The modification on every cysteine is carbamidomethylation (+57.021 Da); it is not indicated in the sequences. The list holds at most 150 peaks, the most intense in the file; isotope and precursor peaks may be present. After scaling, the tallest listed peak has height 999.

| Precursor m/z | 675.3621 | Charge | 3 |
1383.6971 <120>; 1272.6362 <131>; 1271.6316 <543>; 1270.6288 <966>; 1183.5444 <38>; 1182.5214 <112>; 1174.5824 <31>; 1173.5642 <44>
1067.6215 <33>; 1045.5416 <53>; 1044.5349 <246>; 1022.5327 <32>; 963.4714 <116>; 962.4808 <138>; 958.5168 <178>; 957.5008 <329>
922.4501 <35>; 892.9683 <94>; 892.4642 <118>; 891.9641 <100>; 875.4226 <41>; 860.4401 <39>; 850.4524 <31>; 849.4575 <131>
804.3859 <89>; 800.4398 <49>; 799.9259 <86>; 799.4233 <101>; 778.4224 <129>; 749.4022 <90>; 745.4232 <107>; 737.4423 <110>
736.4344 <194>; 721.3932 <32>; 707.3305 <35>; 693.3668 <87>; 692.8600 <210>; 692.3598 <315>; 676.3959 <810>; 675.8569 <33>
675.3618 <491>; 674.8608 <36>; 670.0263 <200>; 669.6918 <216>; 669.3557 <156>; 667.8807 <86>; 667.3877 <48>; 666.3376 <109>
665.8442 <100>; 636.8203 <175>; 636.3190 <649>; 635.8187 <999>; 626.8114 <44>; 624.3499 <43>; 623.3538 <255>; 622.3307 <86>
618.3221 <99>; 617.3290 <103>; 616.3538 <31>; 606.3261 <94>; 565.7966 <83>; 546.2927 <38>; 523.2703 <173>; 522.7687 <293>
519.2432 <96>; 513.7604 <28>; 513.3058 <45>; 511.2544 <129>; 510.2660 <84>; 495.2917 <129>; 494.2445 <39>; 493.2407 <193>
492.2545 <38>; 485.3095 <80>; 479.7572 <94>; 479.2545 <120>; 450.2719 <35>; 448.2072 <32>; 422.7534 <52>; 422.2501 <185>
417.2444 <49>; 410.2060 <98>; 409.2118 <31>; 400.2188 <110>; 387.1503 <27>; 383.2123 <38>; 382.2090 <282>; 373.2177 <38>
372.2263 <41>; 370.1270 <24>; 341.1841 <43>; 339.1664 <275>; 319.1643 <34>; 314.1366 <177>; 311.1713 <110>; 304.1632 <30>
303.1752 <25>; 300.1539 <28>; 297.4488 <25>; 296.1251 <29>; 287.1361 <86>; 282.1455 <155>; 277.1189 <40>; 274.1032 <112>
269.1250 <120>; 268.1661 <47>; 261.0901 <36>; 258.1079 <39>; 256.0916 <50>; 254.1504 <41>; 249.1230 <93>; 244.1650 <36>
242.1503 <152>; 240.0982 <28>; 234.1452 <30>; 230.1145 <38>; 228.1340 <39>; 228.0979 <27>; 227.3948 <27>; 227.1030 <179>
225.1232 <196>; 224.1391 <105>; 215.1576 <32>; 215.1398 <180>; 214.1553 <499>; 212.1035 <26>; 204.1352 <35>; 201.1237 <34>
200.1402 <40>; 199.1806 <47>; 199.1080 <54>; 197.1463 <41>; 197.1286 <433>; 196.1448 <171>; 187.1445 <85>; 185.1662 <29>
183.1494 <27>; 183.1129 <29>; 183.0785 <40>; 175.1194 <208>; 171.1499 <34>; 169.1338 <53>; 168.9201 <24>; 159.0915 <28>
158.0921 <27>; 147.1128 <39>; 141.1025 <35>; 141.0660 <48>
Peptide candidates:
* QLGGATLLPESPDKAELER 0.99
Modifications: none | Calculated mass: 2023.0586 Da | Error: +2.9 ppm | Bond coverage: 14 of 18 | Source protein: NADPH-dependent 7-cyano-7-deazaguanine reductase (queF, A1B9Q2) | Location: 11-29 | Protein's organism: Paracoccus denitrificans | Neutral mass: 2023.064 Da | Order taken from the database: Q1-L2, G3-A5, T6-L7
Assigned peaks:
158.0921  y1-NH3
175.1194  y1
187.1445  int. TL-CO
197.1286  int. TL-H2O
199.1080  int. PE-CO
200.1402  int. KA
212.1035  int. GAT-H2O
214.1553  a2
215.1398  int. TL
215.1576  a2 13C
224.1391  b2-H2O
225.1232  b2-NH3
227.1030  int. PE
228.1340  int. LGG
230.1145  int. GAT
242.1503  b2
282.1455  b3-NH3
287.1361  y2-NH3
296.1251  int. PES-H2O
304.1632  y2
314.1366  int. PES
339.1664  b4-NH3
341.1841  int. PDK
373.2177  y6++
400.2188  y3-NH3
409.2118  b5-H2O
410.2060  b5-NH3
417.2444  y3
479.2545  y8++
479.7572  y8++ 13C
510.2660  b6-H2O
511.2544  b6-NH3
513.7604  y9-H2O++
522.7687  y9++
523.2703  y9++ 13C
546.2927  y4
617.3290  y5
623.3538  b7-H2O
626.8114  y11-H2O++
635.8187  y11++
636.3190  y11++ 13C
636.8203  y11++ 13C2
669.3557  prec-H2O+++
669.6918  prec-NH3+++
670.0263  prec-NH3+++ 13C
675.3618  prec+++
692.3598  y12++
692.8600  y12++ 13C
693.3668  y12++ 13C2
736.4344  b8-H2O
737.4423  b8-H2O 13C
745.4232  y6
799.4233  y14++
799.9259  y14++ 13C
860.4401  y7
891.9641  y17++
892.4642  y17++ 13C
892.9683  y17++ 13C2
957.5008  y8
1044.5349  y9
1045.5416  y9 13C
1173.5642  y10
1270.6288  y11
1271.6316  y11 13C
1272.6362  y11 13C2
1383.6971  y12

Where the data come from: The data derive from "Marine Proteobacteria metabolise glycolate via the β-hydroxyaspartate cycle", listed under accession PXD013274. Derived from Paracoccus denitrificans PD1222. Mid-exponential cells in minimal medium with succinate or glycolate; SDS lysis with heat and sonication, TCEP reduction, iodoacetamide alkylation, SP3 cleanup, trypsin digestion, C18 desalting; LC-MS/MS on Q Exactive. Sample details: strain: PD1222; material: cells; time: mid-exponential phase; extract: SDS lysate, tryptic peptides (SP3). The proteins had been digested by trypsin. Acquired on Q Exactive.